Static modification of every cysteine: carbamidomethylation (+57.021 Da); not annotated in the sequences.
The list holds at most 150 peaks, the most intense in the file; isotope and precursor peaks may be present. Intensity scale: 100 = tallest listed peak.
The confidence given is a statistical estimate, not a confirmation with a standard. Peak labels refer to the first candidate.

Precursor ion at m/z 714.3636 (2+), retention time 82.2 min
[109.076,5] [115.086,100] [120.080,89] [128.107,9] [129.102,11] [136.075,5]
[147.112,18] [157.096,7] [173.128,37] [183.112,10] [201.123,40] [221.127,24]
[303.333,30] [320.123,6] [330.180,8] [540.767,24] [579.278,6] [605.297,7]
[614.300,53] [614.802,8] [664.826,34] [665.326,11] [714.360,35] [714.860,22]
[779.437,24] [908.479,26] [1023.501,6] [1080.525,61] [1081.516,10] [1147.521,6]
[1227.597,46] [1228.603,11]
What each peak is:
y1+	147.112
y6+	779.437
y7+	908.479
y8+	1023.501
y9+	1080.525
y9++	540.767
y10+	1227.597
y10++	614.300
y11++	664.826
b2+	201.123
y1-H2O+	129.102
y10-H2O++	605.297
b2-H2O+	183.112
b3-H2O+	330.180
a2+	173.128
precursor++	714.360
FGN(deam) internal	320.123
imm. F	120.080
y10++ isotope	614.802
y11++ isotope	665.326
precursor++ isotope	714.860
y10+ isotope	1228.603
Peptide matches: {"VTFGN(deam)ETFRVEK": "99%"}
Modifications: deamidation on N5; Mass error: +2.4 ppm; Precursor neutral mass: 1426.713 Da; Order not shown by the fragments: T7-E11

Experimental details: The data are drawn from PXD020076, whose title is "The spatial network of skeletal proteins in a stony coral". The analysed material came from Stylophora pistillata. Conditions of this sample: material: skeleton (cleaned skeletal powder); treatment: BS3 cross-linking; extract: EDTA-soluble skeletal organic matrix. For digestion, trypsin was used. Instrument: Q Exactive HF.